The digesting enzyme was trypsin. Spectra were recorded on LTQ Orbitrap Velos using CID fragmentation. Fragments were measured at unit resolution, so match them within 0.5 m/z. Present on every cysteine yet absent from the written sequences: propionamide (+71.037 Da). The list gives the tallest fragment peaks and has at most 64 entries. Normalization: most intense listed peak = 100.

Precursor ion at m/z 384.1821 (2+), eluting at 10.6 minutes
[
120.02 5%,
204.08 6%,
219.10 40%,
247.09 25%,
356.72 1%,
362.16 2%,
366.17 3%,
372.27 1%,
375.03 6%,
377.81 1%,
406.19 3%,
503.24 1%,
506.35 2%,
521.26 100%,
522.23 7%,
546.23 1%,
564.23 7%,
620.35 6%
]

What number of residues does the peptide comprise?
Length: 7 residues.

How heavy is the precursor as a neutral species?
The value is 766.350 Da, the product of (m/z − 1.00728) and 2.

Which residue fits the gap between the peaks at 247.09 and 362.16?
A gap of 115.07 fits aspartate (D), residue mass 115.03.

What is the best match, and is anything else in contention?
FVDSDGK [99%]

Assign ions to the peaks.
204.08 (y2), 219.10 (a2), 247.09 (b2), 362.16 (b3), 406.19 (y4), 503.24 (y5-H2O), 521.26 (y5), 522.23 (y5 iso1), 546.23 (b5-H2O), 564.23 (b5), 620.35 (y6)